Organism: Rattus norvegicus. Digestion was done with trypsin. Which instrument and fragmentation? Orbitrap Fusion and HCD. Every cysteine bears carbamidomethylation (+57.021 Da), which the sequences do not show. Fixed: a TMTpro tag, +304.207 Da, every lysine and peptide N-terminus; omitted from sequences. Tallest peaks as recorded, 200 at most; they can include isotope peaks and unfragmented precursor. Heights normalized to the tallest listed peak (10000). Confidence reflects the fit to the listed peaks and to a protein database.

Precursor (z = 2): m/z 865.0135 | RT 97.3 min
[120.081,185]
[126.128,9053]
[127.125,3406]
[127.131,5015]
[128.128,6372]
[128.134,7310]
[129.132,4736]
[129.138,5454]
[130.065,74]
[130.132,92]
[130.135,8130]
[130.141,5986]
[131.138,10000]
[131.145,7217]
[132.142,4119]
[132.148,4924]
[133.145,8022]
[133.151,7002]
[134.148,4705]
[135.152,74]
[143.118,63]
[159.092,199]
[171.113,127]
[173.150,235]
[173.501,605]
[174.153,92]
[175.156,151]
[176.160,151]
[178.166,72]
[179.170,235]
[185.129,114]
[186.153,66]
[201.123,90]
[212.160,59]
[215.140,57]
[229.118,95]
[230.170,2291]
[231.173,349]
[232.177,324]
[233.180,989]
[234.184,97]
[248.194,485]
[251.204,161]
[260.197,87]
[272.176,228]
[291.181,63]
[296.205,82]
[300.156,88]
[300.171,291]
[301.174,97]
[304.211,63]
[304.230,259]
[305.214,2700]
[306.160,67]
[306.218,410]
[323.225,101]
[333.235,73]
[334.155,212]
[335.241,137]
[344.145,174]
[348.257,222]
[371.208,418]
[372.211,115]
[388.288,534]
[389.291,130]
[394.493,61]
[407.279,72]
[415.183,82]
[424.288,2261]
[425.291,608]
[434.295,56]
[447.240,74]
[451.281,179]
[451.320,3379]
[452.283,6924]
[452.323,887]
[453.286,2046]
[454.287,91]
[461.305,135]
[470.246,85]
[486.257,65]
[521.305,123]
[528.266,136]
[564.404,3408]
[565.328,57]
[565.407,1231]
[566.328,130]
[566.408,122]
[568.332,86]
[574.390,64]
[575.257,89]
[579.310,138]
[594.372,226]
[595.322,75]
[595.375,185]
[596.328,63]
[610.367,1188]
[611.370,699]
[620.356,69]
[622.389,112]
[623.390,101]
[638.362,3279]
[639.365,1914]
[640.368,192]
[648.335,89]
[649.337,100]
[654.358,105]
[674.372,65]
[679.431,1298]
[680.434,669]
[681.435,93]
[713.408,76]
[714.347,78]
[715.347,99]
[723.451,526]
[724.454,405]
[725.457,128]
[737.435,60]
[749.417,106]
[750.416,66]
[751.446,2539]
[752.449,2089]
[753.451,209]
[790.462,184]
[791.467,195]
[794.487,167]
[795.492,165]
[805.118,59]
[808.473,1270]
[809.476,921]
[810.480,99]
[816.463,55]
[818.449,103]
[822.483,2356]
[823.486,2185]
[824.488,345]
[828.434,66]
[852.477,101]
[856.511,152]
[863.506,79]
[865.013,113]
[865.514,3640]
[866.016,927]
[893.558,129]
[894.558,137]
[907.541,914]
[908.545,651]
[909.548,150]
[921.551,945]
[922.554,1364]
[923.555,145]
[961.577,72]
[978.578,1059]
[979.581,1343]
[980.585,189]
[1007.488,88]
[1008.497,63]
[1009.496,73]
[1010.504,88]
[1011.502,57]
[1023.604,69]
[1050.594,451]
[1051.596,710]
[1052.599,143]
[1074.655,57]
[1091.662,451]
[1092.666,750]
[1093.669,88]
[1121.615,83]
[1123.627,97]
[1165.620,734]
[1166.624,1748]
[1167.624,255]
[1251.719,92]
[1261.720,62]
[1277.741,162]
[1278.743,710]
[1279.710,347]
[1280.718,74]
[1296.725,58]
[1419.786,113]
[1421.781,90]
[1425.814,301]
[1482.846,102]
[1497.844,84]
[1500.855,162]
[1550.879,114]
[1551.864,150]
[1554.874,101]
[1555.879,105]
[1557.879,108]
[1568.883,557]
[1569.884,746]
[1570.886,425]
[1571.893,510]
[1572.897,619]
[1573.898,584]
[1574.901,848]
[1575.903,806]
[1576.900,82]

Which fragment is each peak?
y1+ +K = 451.320, y2+ +L = 564.404, y3+ +D = 679.431, y4+ +E = 808.473, y5+ +V = 907.541, y6+ +A = 978.578, y7+ +L = 1091.662, y8+ +W = 1277.741, b1+ +F = 452.283, b2+ +W = 638.362, b3+ +L = 751.446, b4+ +A = 822.483, b5+ +V = 921.551, b6+ +E = 1050.594, b7+ +D = 1165.620, y1-NH3+ = 434.295, y4-H2O+ = 790.462, b2-H2O+ = 620.356, a1+ = 424.288, a2+ = 610.367, a3+ = 723.451, a4+ = 794.487, a5+ = 893.558, precursor++ = 865.013, int(AV-CO) = 143.118, int(AV) = 171.113, int(LA) = 185.129, int(VE-CO) = 201.123, int(VE) = 229.118, int(WL-CO) = 272.176, int(AVE) = 300.156, int(WL) = 300.171, int(VED) = 344.145, int(WLA) = 371.208, int(AVED) = 415.183, Imm-F = 120.081, Imm-W = 159.092, intact tag = 305.214, reporter ion = 126.128, reporter ion = 127.125, reporter ion = 127.131, reporter ion = 128.128, reporter ion = 128.134, reporter ion = 129.132, reporter ion = 129.138, reporter ion = 130.132, reporter ion = 130.135, reporter ion = 130.141, reporter ion = 131.138, reporter ion = 131.145, reporter ion = 132.142, reporter ion = 132.148, reporter ion = 133.145, reporter ion = 133.151, reporter ion = 134.148, reporter ion = 135.152, int(WL) isotope = 301.174, intact tag isotope = 306.218, int(WLA) isotope = 372.211, a1+ isotope = 425.291, y1+ isotope = 452.323, b1+ isotope = 453.286, b1+ 2nd isotope = 454.287, y2+ isotope = 565.407, y2+ 2nd isotope = 566.408, a2+ isotope = 611.370, b2+ isotope = 639.365, b2+ 2nd isotope = 640.368, y3+ isotope = 680.434, y3+ 2nd isotope = 681.435, a3+ isotope = 724.454, a3+ 2nd isotope = 725.457, b3+ isotope = 752.449, b3+ 2nd isotope = 753.451, a4+ isotope = 795.492, y4+ isotope = 809.476, y4+ 2nd isotope = 810.480, b4+ isotope = 823.486, b4+ 2nd isotope = 824.488, a5+ isotope = 894.558, y5+ isotope = 908.545, y5+ 2nd isotope = 909.548

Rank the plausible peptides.
FWLAVEDLK - near certain, 99%